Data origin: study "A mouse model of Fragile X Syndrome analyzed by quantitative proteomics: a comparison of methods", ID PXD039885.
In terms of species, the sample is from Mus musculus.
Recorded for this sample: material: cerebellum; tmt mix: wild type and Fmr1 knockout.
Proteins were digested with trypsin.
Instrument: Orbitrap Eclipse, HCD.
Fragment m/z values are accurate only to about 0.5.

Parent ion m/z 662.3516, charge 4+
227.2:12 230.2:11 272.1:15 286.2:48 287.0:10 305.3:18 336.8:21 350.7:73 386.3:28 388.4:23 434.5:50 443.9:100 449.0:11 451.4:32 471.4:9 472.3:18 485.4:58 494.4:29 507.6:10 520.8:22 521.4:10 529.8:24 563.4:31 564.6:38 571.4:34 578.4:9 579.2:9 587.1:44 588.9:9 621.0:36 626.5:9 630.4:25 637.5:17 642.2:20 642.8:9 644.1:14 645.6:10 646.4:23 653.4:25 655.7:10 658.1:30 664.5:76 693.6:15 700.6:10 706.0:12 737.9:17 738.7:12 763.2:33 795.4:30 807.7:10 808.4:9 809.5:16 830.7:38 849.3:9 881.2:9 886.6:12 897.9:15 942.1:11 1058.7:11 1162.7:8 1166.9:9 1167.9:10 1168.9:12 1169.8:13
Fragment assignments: 451.4 -> y1; 564.6 -> y2; 693.6 -> y3; 563.4 -> y4 2+; 621.0 -> y5 2+; 664.5 -> y6 2+; 737.9 -> y7 2+; 795.4 -> y8 2+; 830.7 -> y9 2+; 881.2 -> y10 2+; 626.5 -> y11 3+; 434.5 -> b1; 571.4 -> b2; 286.2 -> b2 2+; 700.6 -> b3; 350.7 -> b3 2+; 386.3 -> b4 2+; 886.6 -> b5; 443.9 -> b5 2+; 494.4 -> b6 2+; 1058.7 -> b7; 529.8 -> b7 2+; 587.1 -> b8 2+; 658.1 -> parent-H2O 4+
Match: [+304.2071]-EHEADTANM[+15.9949]SDK[+304.2071]ELK[+304.2071] (high, 99%)
Chemical formula: C93[13C]21H187N23[15N]6O39S; Monoisotopic mass: 2645.3788 Da; Precursor error: -0.6 ppm; Intensity explained: 58%; Protein match: N-alpha-acetyltransferase 15, NatA auxiliary subunit (Naa15, Q80UM3); Observed mass: 2645.377 Da